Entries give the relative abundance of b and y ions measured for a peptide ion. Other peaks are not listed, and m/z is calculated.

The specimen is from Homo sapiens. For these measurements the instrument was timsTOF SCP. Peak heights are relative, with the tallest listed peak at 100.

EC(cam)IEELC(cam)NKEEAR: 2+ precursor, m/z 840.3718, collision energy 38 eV
    290.081; 73 "b2"
    375.199; 36 "y3"
    403.165; 67 "b3"
    504.241; 52 "y4"
    532.207; 57 "b4"
    661.250; 36 "b5"
    746.379; 100 "y6"
    774.334; 32 "b6"
    906.410; 39 "y7"
    1019.494; 41 "y8"

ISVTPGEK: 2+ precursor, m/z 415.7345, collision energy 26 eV
    276.155; 19 "y2"
    333.177; 18 "y3"
    401.239; 5 "b4"
    430.230; 100 "y4"
    498.292; 17 "b5"
    531.277; 37 "y5"
    630.346; 61 "y6"
    717.378; 66 "y7"

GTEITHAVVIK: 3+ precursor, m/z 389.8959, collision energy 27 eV
    260.197; 65 "y2"
    333.719; 77 "y6++"
    359.265; 61 "y3"
    384.242; 17 "y7++"
    440.784; 100 "y8++"
    458.334; 32 "y4"
    529.371; 50 "y5"
    666.430; 29 "y6"
    710.347; 41 "b7"
    767.477; 52 "y7"

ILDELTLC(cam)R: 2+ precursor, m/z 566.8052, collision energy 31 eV
    335.150; 40 "y2"
    448.234; 100 "y3"
    471.245; 14 "b4"
    549.281; 77 "y4"
    662.365; 35 "y5"
    791.408; 29 "y6"
    906.435; 74 "y7"
    1019.519; 38 "y8"

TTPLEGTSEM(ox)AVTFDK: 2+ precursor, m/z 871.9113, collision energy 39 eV
    409.208; 86 "y3"
    413.239; 63 "b4"
    510.256; 47 "y4"
    542.282; 74 "b5"
    599.304; 46 "b6"
    609.324; 72 "y5"
    680.361; 56 "y6"
    700.351; 100 "b7"
    1233.567; 42 "b12"
    1330.583; 21 "y12"

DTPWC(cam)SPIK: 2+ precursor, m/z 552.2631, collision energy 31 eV
    357.250; 53 "y3"
    444.282; 22 "y4"
    604.312; 87 "y5"
    790.392; 93 "y6"
    887.444; 100 "y7"

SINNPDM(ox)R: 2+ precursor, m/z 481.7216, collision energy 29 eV
    315.166; 70 "b3"
    322.154; 96 "y2"
    429.209; 20 "b4"
    534.234; 90 "y4"
    648.277; 94 "y5"
    762.320; 100 "y6"

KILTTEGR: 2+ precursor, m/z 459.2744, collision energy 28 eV
    355.270; 37 "b3"
    361.183; 17 "y3"
    462.231; 29 "y4"
    557.366; 26 "b5"
    563.278; 33 "y5"
    676.362; 100 "y6"
    743.430; 24 "b7"
    789.446; 48 "y7"